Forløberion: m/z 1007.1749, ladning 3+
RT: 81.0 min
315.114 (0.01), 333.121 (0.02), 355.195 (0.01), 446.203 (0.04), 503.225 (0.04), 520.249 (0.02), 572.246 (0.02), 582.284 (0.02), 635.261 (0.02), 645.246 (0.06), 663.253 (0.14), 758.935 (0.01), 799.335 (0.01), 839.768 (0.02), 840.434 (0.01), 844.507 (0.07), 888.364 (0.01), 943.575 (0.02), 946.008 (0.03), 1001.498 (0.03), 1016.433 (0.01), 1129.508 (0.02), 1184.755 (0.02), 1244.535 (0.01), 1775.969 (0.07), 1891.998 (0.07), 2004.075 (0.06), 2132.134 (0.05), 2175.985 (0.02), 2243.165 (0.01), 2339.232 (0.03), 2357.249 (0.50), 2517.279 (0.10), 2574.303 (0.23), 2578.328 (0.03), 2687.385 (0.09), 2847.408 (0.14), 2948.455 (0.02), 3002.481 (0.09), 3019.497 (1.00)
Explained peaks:
- y8, 844.507
- y9, 943.575
- y11, 1184.755
- y16, 1775.969
- y17(2+), 946.008
- y18, 2004.075
- y19, 2132.134
- y21, 2357.249
- y22, 2517.279
- y23, 2574.303
- y24, 2687.385
- y25, 2847.408
- y26, 2948.455
- b3, 333.121
- b4, 446.203
- b5, 503.225
- b6, 663.253
- b8, 888.364
- b9, 1016.433
- b10, 1129.508
- b11, 1244.535
- b19, 2175.985
- y20-NH3, 2243.165
- y21-H2O, 2339.232
- b3-H2O, 315.114
- b6-H2O, 645.246
- a6, 635.261
- parent-NH3(3+), 1001.498
- parent, 3019.497
- int PQQID, 582.284
Leading candidate: ATC[Carbamidomethyl]LGC[Carbamidomethyl]PQQIDPYSEDLKVPLSISISK
Confidence: high, 99%
Modifications: carbamidomethylation on C3 and carbamidomethylation on C6
Chemical formula: C131H215N33O44S2
Calculated mass: 3018.5042 Da
Precursor mass error: -0.4 ppm
Matched intensity: 91%
Bonds covered: 13 of 26
Protein: Kininogen 1 (kng1, A0A8C9YWN3)
Neutral mass: 3018.503 Da
Residues the ladder does not order: P7-Q8, P12-D16, L17-K18, P20-K27

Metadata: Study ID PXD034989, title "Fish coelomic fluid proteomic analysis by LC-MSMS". Digestion: trypsin. The instrument was timsTOF Pro.